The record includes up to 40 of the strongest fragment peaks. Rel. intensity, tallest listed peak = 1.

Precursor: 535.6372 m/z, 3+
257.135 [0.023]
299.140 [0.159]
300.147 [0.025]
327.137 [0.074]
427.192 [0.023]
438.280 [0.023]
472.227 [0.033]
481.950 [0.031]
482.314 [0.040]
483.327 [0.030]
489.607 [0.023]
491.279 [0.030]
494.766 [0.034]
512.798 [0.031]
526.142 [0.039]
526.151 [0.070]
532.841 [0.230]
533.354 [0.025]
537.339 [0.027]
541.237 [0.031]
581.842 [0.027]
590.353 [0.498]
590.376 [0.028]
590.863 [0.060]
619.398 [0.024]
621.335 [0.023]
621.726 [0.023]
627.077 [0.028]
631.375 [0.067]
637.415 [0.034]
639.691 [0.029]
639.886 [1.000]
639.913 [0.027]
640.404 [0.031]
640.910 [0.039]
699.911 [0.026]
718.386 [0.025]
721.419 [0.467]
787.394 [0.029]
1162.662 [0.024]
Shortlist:
1. YYVDTAVRHVLLR, probability 99%
Modified residues: none
Molecular formula: C74H117N21O19
Mass error: +3.9 ppm
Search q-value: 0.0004
From protein: Small ribosomal subunit protein uS3 (Rps3, P62908)
Residues the ladder does not order: A6-R8, H9-R13
Identified fragments:
y_5	637.415
y_8^2	482.314
y_9^2	532.841
y_10^2	590.353
y_11^2	639.886
y_12^2	721.419
b_2	327.137
b_4	541.237
y_4-NH3	483.327
y_7-NH3^2	438.280
y_10-NH3	1162.662
y_10-NH3^2	581.842
y_11-NH3^2	631.375
a_2	299.140

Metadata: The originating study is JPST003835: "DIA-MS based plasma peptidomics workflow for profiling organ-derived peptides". Source species: Mus musculus. Recorded for this sample: material: liver; extract: endogenous peptide extract. Measurement was carried out with no protease digestion. Acquisition was done on timsTOF HT.